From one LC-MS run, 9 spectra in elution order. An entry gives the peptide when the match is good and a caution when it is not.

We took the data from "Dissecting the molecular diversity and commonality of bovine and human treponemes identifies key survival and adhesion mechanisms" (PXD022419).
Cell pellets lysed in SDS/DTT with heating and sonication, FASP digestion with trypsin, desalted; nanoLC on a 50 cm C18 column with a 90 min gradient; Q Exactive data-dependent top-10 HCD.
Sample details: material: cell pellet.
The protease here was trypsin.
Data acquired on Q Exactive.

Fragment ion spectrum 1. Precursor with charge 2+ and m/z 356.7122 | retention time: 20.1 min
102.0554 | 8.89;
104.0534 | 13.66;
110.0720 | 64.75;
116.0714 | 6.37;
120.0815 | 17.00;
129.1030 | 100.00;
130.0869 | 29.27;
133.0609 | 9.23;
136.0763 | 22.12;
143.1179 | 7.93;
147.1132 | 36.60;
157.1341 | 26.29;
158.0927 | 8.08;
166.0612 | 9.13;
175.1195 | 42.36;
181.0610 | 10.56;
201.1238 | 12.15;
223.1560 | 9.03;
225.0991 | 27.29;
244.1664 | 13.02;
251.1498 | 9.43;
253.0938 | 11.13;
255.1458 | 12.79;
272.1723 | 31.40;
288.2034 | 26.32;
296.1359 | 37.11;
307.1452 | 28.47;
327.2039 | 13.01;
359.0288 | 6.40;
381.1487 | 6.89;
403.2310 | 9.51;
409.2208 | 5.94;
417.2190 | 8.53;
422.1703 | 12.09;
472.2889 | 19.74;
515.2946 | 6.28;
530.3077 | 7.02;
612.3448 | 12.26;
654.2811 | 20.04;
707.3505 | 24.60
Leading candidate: no reliable match

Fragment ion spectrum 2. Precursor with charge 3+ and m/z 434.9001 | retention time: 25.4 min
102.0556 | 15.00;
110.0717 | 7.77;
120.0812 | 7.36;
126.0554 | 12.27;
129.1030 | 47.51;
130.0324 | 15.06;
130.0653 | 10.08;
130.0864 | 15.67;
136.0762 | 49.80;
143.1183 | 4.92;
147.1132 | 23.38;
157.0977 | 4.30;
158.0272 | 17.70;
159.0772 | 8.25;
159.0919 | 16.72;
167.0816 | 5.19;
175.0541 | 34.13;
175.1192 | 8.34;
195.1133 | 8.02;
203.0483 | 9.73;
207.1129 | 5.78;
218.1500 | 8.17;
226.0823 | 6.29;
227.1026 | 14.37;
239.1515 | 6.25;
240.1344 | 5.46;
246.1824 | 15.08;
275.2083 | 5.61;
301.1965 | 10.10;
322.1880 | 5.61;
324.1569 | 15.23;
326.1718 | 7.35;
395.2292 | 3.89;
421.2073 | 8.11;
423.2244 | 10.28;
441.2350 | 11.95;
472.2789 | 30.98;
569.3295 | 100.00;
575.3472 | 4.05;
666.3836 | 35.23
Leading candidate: QNWAVETAQKK
Confidence in the match: 70%
Peaks accounted for: 129.1030 y1-H2O, 147.1132 y1, 159.0919 W immonium, 130.0864 y1-NH3, 102.0556 E immonium, 226.0823 b2-NH3, 275.2083 y2, 575.3472 y5

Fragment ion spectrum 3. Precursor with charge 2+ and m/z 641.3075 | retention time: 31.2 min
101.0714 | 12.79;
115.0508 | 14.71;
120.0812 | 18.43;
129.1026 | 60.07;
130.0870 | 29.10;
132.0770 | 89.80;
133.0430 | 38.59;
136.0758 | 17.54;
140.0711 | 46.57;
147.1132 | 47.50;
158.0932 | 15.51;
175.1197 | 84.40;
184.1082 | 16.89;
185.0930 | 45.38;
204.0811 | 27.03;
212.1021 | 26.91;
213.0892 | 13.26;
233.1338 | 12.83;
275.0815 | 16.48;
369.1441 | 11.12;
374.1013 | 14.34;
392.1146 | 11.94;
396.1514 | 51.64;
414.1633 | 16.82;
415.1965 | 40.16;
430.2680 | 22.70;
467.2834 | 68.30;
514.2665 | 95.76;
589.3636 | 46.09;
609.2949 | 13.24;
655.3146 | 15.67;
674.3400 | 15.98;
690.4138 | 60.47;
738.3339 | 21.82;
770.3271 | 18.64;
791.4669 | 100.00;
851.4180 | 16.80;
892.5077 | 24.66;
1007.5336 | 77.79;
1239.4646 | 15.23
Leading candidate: no peptide assigned

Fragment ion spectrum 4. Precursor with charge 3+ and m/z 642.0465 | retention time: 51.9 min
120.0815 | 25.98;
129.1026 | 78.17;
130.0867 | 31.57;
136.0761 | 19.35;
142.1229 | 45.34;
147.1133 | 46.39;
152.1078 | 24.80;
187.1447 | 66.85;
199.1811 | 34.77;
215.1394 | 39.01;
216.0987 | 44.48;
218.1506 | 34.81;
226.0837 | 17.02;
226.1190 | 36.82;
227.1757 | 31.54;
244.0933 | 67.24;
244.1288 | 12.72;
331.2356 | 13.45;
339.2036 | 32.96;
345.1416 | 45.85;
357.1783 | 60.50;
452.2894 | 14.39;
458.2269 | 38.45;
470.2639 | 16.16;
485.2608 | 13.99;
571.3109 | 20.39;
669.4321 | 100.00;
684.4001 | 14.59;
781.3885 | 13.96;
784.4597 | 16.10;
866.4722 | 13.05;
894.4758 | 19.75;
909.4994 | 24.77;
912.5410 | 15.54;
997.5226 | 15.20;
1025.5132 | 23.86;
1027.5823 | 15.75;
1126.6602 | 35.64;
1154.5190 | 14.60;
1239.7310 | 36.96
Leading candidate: none found
A peptide near this m/z would explain some peaks: LTNEIIIVDKDPQLIAK (3+), giving 147.1133 y1, 215.1394 b2, 218.1506 y2, 331.2356 y3, 458.2269 b4, 571.3109 b5, 669.4321 y6, 784.4597 y7, 1027.5823 y9, 1239.7310 y11

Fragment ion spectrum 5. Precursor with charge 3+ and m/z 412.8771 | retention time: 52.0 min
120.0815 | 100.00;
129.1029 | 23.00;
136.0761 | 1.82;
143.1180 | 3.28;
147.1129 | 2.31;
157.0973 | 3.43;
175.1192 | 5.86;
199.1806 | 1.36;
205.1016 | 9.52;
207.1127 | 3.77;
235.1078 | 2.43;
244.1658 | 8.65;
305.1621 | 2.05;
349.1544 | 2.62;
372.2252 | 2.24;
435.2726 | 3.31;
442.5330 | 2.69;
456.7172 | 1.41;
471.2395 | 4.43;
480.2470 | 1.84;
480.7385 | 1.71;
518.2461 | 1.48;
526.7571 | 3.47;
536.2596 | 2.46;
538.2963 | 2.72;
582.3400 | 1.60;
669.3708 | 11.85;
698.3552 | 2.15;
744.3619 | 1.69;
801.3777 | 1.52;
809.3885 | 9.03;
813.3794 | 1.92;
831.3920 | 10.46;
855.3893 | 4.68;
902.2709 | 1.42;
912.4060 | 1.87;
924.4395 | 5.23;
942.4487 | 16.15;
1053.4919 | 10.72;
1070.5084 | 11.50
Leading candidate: none found

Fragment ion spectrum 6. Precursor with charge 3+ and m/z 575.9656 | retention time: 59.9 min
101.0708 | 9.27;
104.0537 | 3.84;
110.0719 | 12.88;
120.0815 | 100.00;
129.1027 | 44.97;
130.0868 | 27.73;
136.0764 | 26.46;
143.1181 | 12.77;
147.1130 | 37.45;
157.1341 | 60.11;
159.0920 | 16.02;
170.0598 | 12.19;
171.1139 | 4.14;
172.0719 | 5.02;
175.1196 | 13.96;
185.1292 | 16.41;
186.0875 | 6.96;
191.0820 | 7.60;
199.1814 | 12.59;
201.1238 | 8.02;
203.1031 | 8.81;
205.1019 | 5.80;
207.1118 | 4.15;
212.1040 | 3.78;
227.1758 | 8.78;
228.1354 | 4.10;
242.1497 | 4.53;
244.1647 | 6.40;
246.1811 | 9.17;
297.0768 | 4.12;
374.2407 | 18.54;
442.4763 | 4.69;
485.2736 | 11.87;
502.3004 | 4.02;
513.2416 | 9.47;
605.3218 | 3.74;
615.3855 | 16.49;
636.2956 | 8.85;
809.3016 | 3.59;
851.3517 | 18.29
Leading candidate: unassigned

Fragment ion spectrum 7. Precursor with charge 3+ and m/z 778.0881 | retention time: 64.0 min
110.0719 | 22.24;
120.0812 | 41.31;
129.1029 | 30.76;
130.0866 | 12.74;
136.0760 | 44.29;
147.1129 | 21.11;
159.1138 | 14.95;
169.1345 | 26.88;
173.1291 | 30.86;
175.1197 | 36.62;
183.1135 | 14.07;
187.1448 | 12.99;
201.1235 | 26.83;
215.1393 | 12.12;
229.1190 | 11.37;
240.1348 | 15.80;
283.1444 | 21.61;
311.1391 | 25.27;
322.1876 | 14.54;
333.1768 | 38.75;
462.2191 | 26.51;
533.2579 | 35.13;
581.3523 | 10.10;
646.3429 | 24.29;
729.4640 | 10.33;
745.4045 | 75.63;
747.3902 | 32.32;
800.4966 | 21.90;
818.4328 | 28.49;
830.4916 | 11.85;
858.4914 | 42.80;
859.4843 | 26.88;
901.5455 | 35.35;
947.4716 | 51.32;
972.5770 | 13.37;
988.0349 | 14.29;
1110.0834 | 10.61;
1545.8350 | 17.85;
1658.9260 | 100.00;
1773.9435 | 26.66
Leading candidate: none found
A peptide near this m/z would explain some peaks: FYIIHALPVSGSVEATLAEGEK (3+), giving 147.1129 y1, 311.1391 b2, 333.1768 y3, 462.2191 y4, 533.2579 y5, 646.3429 y6, 745.4045 b6, 747.3902 y7, 858.4914 b7, 947.4716 y9

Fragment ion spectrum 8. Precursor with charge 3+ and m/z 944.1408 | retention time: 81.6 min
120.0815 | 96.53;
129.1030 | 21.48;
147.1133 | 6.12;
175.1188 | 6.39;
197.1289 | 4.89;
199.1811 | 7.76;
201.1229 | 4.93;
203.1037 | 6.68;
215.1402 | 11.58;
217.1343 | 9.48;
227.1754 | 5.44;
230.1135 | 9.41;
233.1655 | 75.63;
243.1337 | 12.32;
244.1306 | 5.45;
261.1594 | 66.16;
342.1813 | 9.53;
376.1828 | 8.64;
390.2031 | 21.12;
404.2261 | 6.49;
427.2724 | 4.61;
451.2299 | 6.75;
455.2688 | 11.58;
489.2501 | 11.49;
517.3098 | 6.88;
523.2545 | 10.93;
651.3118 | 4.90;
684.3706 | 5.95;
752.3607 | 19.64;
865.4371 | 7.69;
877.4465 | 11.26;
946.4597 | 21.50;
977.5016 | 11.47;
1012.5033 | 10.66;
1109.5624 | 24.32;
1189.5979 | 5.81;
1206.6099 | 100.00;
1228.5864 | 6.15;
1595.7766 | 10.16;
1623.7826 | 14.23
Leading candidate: no confident match

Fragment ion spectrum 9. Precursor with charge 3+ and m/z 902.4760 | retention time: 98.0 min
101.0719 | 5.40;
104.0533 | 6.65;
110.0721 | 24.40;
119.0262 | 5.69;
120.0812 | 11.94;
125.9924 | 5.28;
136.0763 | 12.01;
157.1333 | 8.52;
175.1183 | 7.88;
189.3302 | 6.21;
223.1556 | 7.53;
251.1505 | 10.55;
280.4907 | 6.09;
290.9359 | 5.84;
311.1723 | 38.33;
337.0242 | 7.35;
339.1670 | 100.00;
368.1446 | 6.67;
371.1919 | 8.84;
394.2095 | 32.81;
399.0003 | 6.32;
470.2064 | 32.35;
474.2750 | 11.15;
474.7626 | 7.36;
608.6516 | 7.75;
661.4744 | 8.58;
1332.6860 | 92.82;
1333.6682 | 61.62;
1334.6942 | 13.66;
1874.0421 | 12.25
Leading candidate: [Gln->pyro-Glu]-QNLMVALEQLHLPETAAFLEEVAR
Confidence in the match: 60%
Peaks accounted for: 339.1670 b3, 1332.6860 y12, 311.1723 a3, 470.2064 b4, 110.0721 H immonium, 120.0812 F immonium, 474.2750 y4, 251.1505 LH internal, 371.1919 LEQ internal, 175.1183 y1, 223.1556 LH-CO internal, 104.0533 M immonium, 101.0719 Q immonium